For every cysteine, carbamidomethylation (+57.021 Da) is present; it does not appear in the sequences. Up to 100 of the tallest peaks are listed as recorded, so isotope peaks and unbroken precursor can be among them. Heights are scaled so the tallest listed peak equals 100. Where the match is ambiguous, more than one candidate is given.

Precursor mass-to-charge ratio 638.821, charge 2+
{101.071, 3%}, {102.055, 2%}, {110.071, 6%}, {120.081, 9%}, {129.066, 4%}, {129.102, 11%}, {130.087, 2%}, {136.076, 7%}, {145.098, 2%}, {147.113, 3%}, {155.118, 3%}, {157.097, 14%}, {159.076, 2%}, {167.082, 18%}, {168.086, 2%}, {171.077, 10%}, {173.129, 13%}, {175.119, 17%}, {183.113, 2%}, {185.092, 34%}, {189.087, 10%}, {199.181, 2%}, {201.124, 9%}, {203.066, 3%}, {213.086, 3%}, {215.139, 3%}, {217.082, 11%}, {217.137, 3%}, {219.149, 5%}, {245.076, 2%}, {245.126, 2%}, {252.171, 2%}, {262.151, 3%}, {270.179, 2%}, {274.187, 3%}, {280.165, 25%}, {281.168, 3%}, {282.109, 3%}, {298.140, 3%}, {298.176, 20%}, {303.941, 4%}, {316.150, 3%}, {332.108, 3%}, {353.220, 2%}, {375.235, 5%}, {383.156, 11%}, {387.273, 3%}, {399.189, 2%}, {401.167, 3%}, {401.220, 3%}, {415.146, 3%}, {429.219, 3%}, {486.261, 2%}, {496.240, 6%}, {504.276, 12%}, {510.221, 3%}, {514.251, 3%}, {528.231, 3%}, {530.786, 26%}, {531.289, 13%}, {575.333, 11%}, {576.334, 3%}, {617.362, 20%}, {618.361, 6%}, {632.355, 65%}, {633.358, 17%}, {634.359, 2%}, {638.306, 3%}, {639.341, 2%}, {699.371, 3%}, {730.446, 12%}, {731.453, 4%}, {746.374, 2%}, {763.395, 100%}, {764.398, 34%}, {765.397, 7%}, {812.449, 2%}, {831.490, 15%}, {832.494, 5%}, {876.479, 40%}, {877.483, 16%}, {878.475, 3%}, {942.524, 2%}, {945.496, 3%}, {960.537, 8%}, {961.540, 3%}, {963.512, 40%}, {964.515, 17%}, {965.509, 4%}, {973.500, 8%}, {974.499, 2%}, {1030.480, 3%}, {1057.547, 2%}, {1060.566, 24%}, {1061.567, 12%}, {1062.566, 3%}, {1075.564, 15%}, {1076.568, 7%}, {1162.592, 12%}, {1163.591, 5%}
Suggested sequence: TDPSIMGGMIVR
Conf.: secure
Modified residues: none
Chemical formula: C53H93N15O17S2
Intensity explained: 67%
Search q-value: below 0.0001
Source protein: ATP synthase peripheral stalk subunit OSCP, mitochondrial (Atp5po, Q9DB20)
Protein's organism: Mus musculus
Observed mass: 1275.627 Da
Residues whose order the peaks leave open: T1-D2, G8-M9
Peak labels:
- internal PS-CO, 157.10
- internal PS-H2O, 167.08
- internal PS-H2O+i, 168.09
- y1, 175.12
- internal PS, 185.09
- a2, 189.09
- internal DP, 213.09
- b2, 217.08
- y2, 274.19
- internal PSI-H2O, 280.17
- internal PSI-H2O+i, 281.17
- internal PSI, 298.18
- b4-H2O, 383.16
- y3, 387.27
- b4, 401.17
- internal GMIV, 401.22
- internal PSIM, 429.22
- b5-H2O, 496.24
- b5, 514.25
- y10^2, 530.79
- y10^2+i, 531.29
- y5, 575.33
- y5+i, 576.33
- y6, 632.36
- y6+i, 633.36
- y6+2i, 634.36
- y7-NH3, 746.37
- y7, 763.40
- y7+i, 764.40
- y7+2i, 765.40
- y8, 876.48
- y8+i, 877.48
- y9-H2O, 945.50
- y9, 963.51
- y9+i, 964.52
- y10, 1060.57
- y10+i, 1061.57
- y10+2i, 1062.57
Probable co-eluting peptide: LSDETLLEISR [z=2] - b2 201.12, y2 262.15, b3 316.15, y3 375.24, y4 504.28, y5 617.36, y6 730.45, y7 831.49, y8 960.54, y9 1075.56, y10 1162.59

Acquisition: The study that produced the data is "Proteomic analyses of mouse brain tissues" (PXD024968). The biological source of the sample is Mus musculus. Protein cleavage by trypsin. Tandem mass spectra were obtained on Q Exactive HF by means of HCD fragmentation.